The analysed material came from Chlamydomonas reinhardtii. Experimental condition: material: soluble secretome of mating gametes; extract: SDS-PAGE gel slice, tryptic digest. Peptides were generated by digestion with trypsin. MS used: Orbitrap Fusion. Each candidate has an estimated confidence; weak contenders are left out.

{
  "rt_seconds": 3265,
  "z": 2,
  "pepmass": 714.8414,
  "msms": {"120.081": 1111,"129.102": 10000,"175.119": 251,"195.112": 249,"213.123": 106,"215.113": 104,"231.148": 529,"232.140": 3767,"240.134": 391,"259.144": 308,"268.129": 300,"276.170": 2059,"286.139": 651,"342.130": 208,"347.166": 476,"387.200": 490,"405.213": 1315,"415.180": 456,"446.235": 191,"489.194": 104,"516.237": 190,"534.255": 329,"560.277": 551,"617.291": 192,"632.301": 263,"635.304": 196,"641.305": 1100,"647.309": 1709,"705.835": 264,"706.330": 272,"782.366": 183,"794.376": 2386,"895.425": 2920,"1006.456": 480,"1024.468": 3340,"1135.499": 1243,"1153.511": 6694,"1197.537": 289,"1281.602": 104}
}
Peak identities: 175.119 y1 +R, 232.140 y2 +G, 347.166 y3 +D, 446.235 y4 +V, 560.277 y5 +N, 647.309 y6 +S, 794.376 y7 +F, 895.425 y8 +T, 1024.468 y9 +E, 1153.511 y10 +E, 1281.602 y11 +K, 641.305 y11^2, 276.170 b2 +FK, 405.213 b3 +E, 534.255 b4 +E, 635.304 b5 +T, 782.366 b6 +F, 1197.537 b10, 215.113 y2-NH3, 1006.456 y9-H2O, 1135.499 y10-H2O, 632.301 y11-H2O^2, 259.144 b2-NH3, 387.200 b3-H2O, 617.291 b5-H2O, 705.835 precursor-H2O^2, 706.330 precursor-NH3^2, 120.081 imm. F
ID: FKEETFSNVDGR - 0.99
Elemental formula: C62H93N17O22 | Calculated monoisotopic mass: 1427.6681 Da | Explained intensity: 71% | Protein: Uncharacterized protein (CHLRE_01g004450v5, A0A2K3E4Y0) | Stretches of unproven order: none